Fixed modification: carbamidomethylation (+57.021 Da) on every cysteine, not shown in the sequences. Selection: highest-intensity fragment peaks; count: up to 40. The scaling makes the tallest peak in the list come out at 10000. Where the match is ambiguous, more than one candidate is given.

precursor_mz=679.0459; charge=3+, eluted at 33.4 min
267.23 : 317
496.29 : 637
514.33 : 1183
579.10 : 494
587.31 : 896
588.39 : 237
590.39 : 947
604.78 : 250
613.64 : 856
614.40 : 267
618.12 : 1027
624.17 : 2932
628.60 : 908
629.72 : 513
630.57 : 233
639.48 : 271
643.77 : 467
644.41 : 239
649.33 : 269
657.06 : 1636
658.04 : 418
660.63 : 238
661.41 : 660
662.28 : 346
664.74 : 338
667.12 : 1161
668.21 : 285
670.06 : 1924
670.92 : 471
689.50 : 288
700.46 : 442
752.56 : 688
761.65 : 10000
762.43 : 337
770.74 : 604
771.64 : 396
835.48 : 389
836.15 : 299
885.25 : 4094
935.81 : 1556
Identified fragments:
267.23 → y2 +TF
628.60 → y11 2+
761.65 → y14 2+ +PPA
514.33 → b5
835.48 → b16 2+
885.25 → b17 2+ +V
935.81 → b18 2+ +T
590.39 → y5-H2O
496.29 → b5-H2O
Suggested sequence: ELTGIPPAPR[Methyl]GVPQIEVTF
Posterior probability: 0.35
Lower-ranked matches: something unlisted (0.65)
Observed mass: 2034.116 Da

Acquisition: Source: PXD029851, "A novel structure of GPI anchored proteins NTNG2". The sample derives from Homo sapiens. Conditions of this sample: strain: Expi293F; material: purified protein from PI-PLC-released cell supernatant; genotype: transient expression of HA-NTNG2; extract: HA affinity purification, in-gel chymotrypsin digest. enzyme=chymotrypsin. The instrument used was LTQ Orbitrap Velos. MS2 resolution: low (0.5 m/z tolerance).